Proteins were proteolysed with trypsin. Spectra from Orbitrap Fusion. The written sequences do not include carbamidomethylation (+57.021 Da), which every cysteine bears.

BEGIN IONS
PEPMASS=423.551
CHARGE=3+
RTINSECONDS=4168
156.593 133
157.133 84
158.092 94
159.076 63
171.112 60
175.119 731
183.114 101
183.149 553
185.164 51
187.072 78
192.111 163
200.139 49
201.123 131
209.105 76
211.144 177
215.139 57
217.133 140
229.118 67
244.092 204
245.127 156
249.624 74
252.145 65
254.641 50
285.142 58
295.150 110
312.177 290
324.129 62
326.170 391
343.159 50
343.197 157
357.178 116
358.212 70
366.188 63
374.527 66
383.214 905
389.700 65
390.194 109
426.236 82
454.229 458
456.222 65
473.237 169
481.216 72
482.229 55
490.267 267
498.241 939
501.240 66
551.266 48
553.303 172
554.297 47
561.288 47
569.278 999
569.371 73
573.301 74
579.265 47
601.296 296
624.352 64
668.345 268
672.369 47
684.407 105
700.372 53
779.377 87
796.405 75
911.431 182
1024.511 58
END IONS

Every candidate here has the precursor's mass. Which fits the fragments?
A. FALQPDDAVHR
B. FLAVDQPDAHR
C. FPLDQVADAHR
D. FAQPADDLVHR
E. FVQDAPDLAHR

Answer: C, FPLDQVADAHR.

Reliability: confident
Labelled peaks:
175.119  y1
312.177  y2
156.593  y2²⁺
383.214  y3
192.111  y3²⁺
498.241  y4
249.624  y4²⁺
569.278  y5
285.142  y5²⁺
668.345  y6
796.405  y7
911.431  y8
456.222  y8²⁺
1024.511  y9
561.288  y10²⁺
374.527  y10³⁺
245.127  b2
358.212  b3
473.237  b4
601.296  b5
700.372  b6
158.092  y1-NH3
295.150  y2-NH3
366.188  y3-NH3
481.216  y4-NH3
551.266  y5-H2O
779.377  y7-NH3
389.700  y7-H2O²⁺
390.194  y7-NH3²⁺
217.133  a2
573.301  a5
672.369  a6
159.076  internal-AD-CO
171.112  internal-VA
183.149  internal-PL-CO
187.072  internal-AD
201.123  internal-LD-CO
209.105  internal-AH
211.144  internal-PL
229.118  internal-LD
244.092  internal-DQ
324.129  internal-DAH
326.170  internal-PLD
343.159  internal-DQV
357.178  internal-LDQ
454.229  internal-PLDQ